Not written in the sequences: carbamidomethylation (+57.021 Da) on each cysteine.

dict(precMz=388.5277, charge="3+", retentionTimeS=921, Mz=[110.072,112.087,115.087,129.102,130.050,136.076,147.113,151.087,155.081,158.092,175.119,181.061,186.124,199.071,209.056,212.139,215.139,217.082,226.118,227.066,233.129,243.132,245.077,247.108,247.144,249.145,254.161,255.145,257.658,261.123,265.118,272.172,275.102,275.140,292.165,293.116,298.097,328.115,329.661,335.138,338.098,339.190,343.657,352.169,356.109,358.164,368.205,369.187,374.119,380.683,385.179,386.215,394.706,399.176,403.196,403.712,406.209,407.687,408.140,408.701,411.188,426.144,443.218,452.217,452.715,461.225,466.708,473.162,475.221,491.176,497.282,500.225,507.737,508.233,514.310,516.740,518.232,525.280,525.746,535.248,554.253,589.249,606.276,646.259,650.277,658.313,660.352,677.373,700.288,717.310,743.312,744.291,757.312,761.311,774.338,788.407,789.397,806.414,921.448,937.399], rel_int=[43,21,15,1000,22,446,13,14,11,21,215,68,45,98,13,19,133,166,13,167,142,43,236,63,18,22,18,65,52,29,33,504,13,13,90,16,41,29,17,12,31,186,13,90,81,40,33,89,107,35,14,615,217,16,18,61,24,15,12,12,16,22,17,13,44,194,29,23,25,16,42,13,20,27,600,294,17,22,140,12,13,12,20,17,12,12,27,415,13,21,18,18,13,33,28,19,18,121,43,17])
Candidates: {"IEDEYKNPR": 0.99}
PTMs: none; Monoisotopic mass: 1162.5619 Da; Mass error: -0.5 ppm; Backbone bonds with an ion: 8 of 8; Residues the ladder does not order: none
Fragment ions:
175.12: y1
272.17: y2
386.22: y3
514.31: y4
257.66: y4++
677.37: y5
339.19: y5++
806.41: y6
403.71: y6++
921.45: y7
461.23: y7++
525.75: y8++
243.13: b2
358.16: b3
158.09: y1-NH3
254.16: y2-H2O
255.15: y2-NH3
368.21: y3-H2O
369.19: y3-NH3
497.28: y4-NH3
249.15: y4-NH3++
660.35: y5-NH3
788.41: y6-H2O
789.40: y6-NH3
394.71: y6-H2O++
452.22: y7-H2O++
452.72: y7-NH3++
516.74: y8-H2O++
380.68: b6-H2O++
215.14: a2
217.08: internal ED-CO
227.07: internal ED-H2O
245.08: internal ED
265.12: internal EY-CO
275.10: internal EY-H2O
292.17: internal YK
293.12: internal EY
356.11: internal EDE-H2O
374.12: internal EDE
406.21: internal YKN
408.14: internal DEY
535.25: internal EYKN
112.09: imm. R-NH3
136.08: imm. Y

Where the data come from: Recorded for this sample: run type: standard. Fragmentation used: HCD. No biological sample was used; the peptides were synthesised.